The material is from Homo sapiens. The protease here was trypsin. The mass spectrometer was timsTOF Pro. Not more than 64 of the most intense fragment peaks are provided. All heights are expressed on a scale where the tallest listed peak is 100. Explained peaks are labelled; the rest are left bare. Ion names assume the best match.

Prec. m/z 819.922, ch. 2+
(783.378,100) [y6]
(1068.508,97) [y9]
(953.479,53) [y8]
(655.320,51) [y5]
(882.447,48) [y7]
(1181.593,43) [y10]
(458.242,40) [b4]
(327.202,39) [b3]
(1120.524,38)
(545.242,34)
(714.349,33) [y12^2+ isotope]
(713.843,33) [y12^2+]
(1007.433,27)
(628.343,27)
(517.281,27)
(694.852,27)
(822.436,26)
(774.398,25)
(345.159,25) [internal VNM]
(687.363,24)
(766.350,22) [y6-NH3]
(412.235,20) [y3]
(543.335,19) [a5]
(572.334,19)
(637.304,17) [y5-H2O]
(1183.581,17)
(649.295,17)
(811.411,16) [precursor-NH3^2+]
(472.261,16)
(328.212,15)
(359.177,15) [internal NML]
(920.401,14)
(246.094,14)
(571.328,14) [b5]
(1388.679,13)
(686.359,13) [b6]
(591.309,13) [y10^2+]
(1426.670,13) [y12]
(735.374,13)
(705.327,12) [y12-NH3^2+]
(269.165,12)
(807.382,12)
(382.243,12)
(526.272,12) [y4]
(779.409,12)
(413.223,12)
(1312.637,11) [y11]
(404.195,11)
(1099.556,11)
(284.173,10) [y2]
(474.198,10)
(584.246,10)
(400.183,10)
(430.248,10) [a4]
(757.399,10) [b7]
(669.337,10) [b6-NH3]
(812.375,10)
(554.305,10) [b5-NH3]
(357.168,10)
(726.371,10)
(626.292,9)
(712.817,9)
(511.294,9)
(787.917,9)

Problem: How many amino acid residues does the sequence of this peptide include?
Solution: The peptide has 14 residues.

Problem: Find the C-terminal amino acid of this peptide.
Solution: Lysine, K.

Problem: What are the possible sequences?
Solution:
#1 LVNMLDAVQENQHK (prob. 0.99)

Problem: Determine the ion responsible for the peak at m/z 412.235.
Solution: You are looking at y3 at m/z 412.235, which corresponds to the last 3 residues (QHK), charge 1+.

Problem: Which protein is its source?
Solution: Caveolae-associated protein 2 (CAVIN2, O95810), residues 65 to 78.

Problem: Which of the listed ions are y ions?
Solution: y2, y3, y4, y5, y6, y7, y8, y9, y10, y11 and y12.